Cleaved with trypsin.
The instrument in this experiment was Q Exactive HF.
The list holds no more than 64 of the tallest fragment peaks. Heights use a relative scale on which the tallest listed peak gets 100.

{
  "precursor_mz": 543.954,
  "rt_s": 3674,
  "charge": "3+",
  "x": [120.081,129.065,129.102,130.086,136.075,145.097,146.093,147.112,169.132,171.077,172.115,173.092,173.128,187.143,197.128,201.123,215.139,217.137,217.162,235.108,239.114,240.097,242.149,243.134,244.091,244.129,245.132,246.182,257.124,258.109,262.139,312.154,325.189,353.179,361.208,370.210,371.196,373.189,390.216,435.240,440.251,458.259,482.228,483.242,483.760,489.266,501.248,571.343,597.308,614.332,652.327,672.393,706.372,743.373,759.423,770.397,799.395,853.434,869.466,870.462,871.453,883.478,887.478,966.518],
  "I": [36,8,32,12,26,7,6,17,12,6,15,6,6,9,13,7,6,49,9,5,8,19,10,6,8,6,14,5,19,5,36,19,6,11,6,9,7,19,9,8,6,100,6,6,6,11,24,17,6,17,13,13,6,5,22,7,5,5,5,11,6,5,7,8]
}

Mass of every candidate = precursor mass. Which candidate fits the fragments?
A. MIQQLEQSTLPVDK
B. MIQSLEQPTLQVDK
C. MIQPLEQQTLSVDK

Answer: A

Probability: 0.99
Annotation: 458.259 is y4; 217.137 is a2; 262.139 is y2; 129.102 is y1-H2O; 501.248 is b4; 759.423 is y7; 312.154 is internal PVD; 373.189 is b3; 240.097 is internal EQ-H2O; 257.124 is internal QQ; 147.112 is y1; 614.332 is b5; 571.343 is y5; 245.132 is b2; 672.393 is y6; 197.128 is internal PV; 130.086 is y1-NH3; 169.132 is internal PV-CO; 870.462 is y8-NH3; 242.149 is internal IQ; 370.210 is internal IQQ; 187.143 is internal TL-CO; 435.240 is y8-H2O++; 887.478 is y8; 244.129 is y2-H2O; 440.251 is y4-H2O; 215.139 is internal TL; 243.134 is internal LE; 483.242 is b4-H2O; 361.208 is y3; 597.308 is b5-NH3; 743.373 is b6; 869.466 is y8-H2O; 258.109 is internal EQ